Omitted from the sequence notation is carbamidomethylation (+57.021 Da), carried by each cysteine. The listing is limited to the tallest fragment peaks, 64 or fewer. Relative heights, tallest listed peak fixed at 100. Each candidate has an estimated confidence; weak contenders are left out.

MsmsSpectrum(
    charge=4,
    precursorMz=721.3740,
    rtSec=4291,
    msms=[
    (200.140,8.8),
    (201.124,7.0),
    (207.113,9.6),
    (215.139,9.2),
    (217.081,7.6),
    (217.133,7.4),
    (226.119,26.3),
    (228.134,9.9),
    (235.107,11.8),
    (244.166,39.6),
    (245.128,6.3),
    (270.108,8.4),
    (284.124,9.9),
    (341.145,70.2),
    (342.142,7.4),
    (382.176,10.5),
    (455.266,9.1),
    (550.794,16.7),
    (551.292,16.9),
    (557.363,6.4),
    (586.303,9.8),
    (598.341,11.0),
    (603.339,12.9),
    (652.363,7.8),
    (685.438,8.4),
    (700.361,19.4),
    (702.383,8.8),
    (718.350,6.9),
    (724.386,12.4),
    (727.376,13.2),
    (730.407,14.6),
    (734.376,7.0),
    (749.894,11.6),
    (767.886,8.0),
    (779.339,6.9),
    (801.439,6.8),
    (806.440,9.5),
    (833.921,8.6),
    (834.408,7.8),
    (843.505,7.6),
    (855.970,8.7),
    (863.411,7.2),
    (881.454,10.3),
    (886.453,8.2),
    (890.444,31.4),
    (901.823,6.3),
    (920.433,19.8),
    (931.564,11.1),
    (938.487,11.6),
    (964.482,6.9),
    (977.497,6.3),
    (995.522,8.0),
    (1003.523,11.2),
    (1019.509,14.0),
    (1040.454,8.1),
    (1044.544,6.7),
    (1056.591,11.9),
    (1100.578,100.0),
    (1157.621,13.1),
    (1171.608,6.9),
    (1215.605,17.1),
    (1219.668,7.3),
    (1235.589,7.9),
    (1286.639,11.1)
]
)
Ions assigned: y2 = 244.166; b8 = 920.433; b9 = 1019.509; y13++ = 724.386; y10 = 1056.591; y14++ = 767.886; b11 = 1235.589; y11 = 1219.668; b7 = 863.411; b6 = 734.376; b13++ = 718.350; y5 = 557.363
Best hit: KLEDTFEGVSELSPMYTGNVQISIPK (90%)
Mods: none
Formula: C128H204N30O43S
Precursor mass error: +8.7 ppm
Explained intensity: 17%
Cleavages seen: 11 of 25
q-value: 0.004
Protein: Serpin domain-containing protein (PSYICH_LOCUS5974, A0A9P0CSX8)
Location: 261-286
Protein's organism: Psylliodes chrysocephalus
Measured neutral mass: 2881.467 Da

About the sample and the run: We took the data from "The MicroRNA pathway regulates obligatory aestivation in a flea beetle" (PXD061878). Taxonomy: Psylliodes chrysocephalus. Conditions of this sample: material: whole body, adult females (pool of 4). For digestion, trypsin was used. Tandem mass spectra were obtained on Q Exactive by means of HCD fragmentation.